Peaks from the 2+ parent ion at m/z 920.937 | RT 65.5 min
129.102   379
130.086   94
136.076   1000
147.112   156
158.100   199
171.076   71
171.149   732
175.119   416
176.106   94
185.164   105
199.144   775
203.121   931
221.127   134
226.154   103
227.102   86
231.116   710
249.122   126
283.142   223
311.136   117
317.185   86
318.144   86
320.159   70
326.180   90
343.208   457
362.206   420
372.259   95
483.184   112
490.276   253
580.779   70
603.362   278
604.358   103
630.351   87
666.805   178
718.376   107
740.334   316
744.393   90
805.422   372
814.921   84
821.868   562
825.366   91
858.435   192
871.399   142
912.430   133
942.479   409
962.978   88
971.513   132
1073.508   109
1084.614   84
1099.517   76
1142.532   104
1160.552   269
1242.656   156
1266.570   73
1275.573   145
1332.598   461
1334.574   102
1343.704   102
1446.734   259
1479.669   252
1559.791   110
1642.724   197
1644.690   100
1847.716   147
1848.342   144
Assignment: VVYFGDSMHSDIFPAR
ID confidence: 99%
Modified residues: none; Molecular formula: C84H121N21O24S; Explained intensity: 59%; Cleavages seen: 13 of 15; Protein's organism: Homo sapiens; Precursor neutral mass: 1839.859 Da; Residues the ladder does not order: S10-D11, P14-A15
Annotated peaks: immonium Y 136.076, a2 171.149, y1 175.119, b2 199.144, internal YF-CO 283.142, internal YF 311.136, y3-NH3 326.180, y3 343.208, b3 362.206, internal YFGD 483.184, y4 490.276, y10++ 580.779, y5 603.362, y12++ 666.805, y13++ 740.334, y7 805.422, y14++ 821.868, y15++ 871.399, precursor-NH3++ 912.430, y8 942.479, y9 1073.508, y10-H2O 1142.532, y10 1160.552, y11 1275.573, y12 1332.598, y13 1479.669, y14 1642.724

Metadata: The biological material was derived from Homo sapiens. Sample details: strain: HEK293; material: cell lysate; extract: GFP-Trap affinity pull-down. The sample was digested using trypsin. Spectra from Q Exactive HF-X, fragmentation method HCD.